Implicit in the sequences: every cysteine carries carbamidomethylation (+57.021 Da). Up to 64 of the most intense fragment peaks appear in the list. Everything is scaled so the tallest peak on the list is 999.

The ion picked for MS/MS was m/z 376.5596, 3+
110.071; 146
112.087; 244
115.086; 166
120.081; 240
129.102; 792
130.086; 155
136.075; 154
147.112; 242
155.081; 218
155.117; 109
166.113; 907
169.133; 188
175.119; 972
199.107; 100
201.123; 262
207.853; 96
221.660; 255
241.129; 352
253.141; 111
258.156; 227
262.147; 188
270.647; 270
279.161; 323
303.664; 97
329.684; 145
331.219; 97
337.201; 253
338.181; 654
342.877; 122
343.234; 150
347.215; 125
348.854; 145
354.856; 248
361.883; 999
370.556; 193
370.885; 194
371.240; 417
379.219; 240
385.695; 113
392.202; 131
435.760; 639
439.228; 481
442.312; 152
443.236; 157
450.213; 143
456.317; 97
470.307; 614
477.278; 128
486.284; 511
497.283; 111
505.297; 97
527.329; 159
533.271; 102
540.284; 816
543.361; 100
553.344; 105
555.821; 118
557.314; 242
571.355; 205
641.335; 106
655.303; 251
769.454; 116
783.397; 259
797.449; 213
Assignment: TRIVTPERR (0.99)
Formula: C47H86N18O14
Calculated monoisotopic mass: 1126.6571 Da
Error: -0.1 ppm
Backbone bonds with an ion: 7 of 8
Organism: Homo sapiens
Order not fixed by the main ion series: P6-E7
Peak assignments:
175.119 y1
166.113 y2²⁺
540.284 y4-NH3
435.760 y7²⁺
470.307 b4
371.240 b3
241.129 b2-NH3
279.161 y4²⁺
270.647 y4-NH3²⁺
201.123 VT internal
112.087 imm(R-NH3)
557.314 y4
379.219 y6²⁺
258.156 b2
797.449 b7
571.355 b5
370.885 parent-NH3³⁺
370.556 parent-H2O³⁺
443.236 y3-NH3
442.312 a4
329.684 y5²⁺
477.278 b8²⁺
342.877 y8³⁺
769.454 a7
641.335 y5-NH3
553.344 b5-H2O
199.107 TP internal
543.361 a5
331.219 y2
505.297 y8-NH3²⁺

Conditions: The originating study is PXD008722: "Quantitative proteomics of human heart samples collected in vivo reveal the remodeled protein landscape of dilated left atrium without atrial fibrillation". organism=Homo sapiens. Sample details: material: right atrium biopsy; clinical group: mitral valve regurgitation; fraction: 12. Proteolysis: trypsin. How were the spectra acquired? On Q Exactive, using HCD.